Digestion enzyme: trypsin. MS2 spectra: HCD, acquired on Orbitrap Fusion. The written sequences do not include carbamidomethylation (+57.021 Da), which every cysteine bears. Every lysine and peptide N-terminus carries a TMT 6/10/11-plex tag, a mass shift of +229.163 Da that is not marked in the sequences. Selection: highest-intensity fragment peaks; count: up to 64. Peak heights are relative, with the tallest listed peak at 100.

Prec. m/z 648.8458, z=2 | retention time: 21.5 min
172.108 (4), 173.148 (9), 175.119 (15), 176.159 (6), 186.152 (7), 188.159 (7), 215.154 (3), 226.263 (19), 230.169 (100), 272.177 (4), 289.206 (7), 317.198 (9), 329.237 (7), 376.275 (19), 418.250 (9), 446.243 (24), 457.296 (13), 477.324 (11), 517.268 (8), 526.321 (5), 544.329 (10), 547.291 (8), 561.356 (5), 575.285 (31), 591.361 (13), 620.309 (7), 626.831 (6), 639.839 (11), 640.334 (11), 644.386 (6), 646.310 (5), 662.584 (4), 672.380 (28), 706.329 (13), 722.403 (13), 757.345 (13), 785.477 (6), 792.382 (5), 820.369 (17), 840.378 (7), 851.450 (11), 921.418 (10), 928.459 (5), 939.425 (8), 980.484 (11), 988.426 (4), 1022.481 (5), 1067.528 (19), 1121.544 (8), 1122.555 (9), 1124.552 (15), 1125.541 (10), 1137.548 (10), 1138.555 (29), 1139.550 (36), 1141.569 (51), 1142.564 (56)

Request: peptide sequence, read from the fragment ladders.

The neutral mass is 1295.677 Da for the 2+ precursor at m/z 648.8458.

y ions, from the C-terminus, starting at water plus a proton (19.018):
y1 376.275: +357.257 = K(+229.16)
y2 477.324: +101.049 = T
y3 591.361: +114.037 = N
y4 722.403: +131.042 = M
y5 851.450: +129.047 = E
y6 980.484: +129.034 = E
Taking the last y ion from MH+ leaves 316.20 = S with the terminal +229.16

Beginning at a proton (1.007), read the b ions from the N-terminus:
b1 317.198: +316.191 = S with the terminal +229.16
b2 446.243: +129.045 = E
b3 575.285: +129.042 = E
b4 706.329: +131.044 = M
b5 820.369: +114.040 = N
b6 921.418: +101.049 = T
End of the b ladder to MH+ - H2O: 357.26 = K(+229.16)

The sequence assigned to this spectrum is SEEMNTK, and its computed mass is 1295.680 Da.

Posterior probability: 99%
Ions assigned: 376.275 y1 | 477.324 y2 | 591.361 y3 | 722.403 y4 | 851.450 y5 | 980.484 y6 | 317.198 b1 | 446.243 b2 | 575.285 b3 | 706.329 b4 | 820.369 b5 | 921.418 b6 | 289.206 a1 | 418.250 a2 | 547.291 a3 | 639.839 prec-H2O(2+) | 640.334 prec-NH3(2+) | 230.169 intact tag